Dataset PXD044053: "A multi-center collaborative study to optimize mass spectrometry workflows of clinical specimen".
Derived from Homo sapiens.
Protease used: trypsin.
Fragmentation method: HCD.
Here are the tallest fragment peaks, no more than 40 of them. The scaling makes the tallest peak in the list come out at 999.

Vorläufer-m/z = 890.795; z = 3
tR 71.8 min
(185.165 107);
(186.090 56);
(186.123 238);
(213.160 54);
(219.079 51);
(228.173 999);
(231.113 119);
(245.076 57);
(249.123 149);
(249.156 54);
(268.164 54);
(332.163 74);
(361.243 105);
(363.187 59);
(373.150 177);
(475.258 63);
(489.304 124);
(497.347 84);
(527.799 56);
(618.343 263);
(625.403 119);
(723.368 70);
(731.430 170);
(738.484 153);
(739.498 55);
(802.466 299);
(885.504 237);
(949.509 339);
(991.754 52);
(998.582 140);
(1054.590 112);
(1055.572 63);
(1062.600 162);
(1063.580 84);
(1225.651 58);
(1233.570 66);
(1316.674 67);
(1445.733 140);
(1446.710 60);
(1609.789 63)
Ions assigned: 361.24 is y3+, 489.30 is y4+, 618.34 is y5+, 731.43 is y6+, 802.47 is y7+, 949.51 is y8+, 475.26 is y8++, 1062.60 is y9+, 1225.65 is y10+, 213.16 is b2+, 497.35 is b4+, 625.40 is b5+, 738.48 is b6+, 1054.59 is b9+, 527.80 is b9++, 1316.67 is b11+, 1445.73 is b12+, 723.37 is b12++, 885.50 is y8-CH4SO+, 185.17 is a2+, 219.08 is int. M[Oxidation]A, 245.08 is int. DE, 332.16 is int. IM[Oxidation]A
Call: LVK[Carbamidomethyl]VQLSNDFDEYIM[Oxidation]AIEQTIK
Conf.: moderate, 70%